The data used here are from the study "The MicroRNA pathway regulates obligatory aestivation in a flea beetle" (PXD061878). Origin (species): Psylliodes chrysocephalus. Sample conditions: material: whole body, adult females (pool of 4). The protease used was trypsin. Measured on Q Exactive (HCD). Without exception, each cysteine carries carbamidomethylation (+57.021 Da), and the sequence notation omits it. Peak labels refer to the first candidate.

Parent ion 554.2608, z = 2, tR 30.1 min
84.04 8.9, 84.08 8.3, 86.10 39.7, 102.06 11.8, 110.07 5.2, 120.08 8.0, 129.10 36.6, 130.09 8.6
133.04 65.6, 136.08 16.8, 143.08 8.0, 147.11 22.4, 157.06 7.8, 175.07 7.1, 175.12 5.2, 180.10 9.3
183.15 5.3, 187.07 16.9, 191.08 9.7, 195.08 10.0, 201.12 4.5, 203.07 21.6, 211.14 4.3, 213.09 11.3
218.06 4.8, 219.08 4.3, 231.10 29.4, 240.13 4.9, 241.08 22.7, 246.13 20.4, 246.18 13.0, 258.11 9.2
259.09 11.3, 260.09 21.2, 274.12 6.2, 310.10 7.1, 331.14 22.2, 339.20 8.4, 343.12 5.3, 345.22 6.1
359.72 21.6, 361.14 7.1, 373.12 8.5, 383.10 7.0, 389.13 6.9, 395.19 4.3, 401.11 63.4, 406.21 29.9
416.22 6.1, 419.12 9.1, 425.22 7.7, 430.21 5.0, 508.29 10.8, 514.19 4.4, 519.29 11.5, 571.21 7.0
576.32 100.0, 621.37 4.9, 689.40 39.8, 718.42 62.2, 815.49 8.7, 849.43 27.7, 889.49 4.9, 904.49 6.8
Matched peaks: y1 at 147.11; y2 at 246.18; y3 at 406.21; y4 at 519.29; y5 at 576.32; y6 at 689.40; y7 at 849.43; y7²⁺ at 425.22; b2 at 259.09; b3 at 419.12; y1-H2O at 129.10; y1-NH3 at 130.09; b2-H2O at 241.08; b3-H2O at 401.11; b4-H2O at 514.19; b5-H2O at 571.21; a1 at 102.06; a2 at 231.10; internal CL-CO at 246.13; internal CL at 274.12; internal CLG at 331.14; internal GLCV at 430.21; immonium E-H2O at 84.04; immonium K-NH3 at 84.08; immonium L/I at 86.10; immonium C(cam) at 133.04
Interpretation: EECLGLCVK [almost certain, 99%]
Formula: C45H78N12O16S2
Precursor error: -2.7 ppm
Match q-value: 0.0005
Protein match: Papilin (PSYICH_LOCUS11658, A0A9P0D704)
Location: 1755-1763
Order not shown by the fragments: none